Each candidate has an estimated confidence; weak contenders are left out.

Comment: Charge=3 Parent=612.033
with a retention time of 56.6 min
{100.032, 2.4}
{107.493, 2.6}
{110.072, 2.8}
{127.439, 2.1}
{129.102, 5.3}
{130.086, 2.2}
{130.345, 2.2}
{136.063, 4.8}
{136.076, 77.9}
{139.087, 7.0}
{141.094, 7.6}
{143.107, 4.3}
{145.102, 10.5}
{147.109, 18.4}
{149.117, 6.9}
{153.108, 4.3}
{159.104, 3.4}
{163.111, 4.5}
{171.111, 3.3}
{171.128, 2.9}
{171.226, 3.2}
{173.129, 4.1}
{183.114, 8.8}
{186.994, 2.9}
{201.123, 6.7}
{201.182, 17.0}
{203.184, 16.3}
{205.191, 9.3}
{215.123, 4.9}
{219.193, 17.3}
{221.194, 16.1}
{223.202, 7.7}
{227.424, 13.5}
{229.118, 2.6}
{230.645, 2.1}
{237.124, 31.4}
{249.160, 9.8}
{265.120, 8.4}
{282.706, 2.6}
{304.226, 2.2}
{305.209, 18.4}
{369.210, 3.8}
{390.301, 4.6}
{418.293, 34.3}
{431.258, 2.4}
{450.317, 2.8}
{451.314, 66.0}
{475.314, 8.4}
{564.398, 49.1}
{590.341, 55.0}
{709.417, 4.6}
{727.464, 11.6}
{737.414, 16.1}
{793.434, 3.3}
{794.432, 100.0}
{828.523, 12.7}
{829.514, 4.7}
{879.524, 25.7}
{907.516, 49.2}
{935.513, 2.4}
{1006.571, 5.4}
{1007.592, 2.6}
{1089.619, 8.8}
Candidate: (itraq8)-IGDFGLVTYLK(itraq8), firm
Protein: Interferon-induced, double-stranded RNA-activated protein kinase (EIF2AK2, A0A452EV64); Protein's organism: Capra hircus; Measured neutral mass: 1833.077 Da
Interpreted peaks: y1 (451.31) | y2 (564.40) | y2 2+ (282.71) | y3 (727.46) | y4 (828.52) | b1 (418.29) | b2 (475.31) | b3 (590.34) | b4 (737.41) | b5 (794.43) | b6 (907.52) | b7 (1006.57) | b8-H2O (1089.62) | a1 (390.30) | a4 (709.42) | a6 (879.52) | internal GL (171.11) | internal VT-CO (173.13) | internal VT-H2O (183.11) | internal VT (201.12) | imm(Y) (136.08) | intact tag (305.21)

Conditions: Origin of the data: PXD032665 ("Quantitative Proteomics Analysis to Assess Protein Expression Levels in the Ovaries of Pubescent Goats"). The sample was taken from Capra hircus. Recorded for this sample: strain: Anhui white goat; material: ovary; itraq mix: prepubertal and pubertal ovaries. Proteins were digested with trypsin. Run on Q Exactive HF.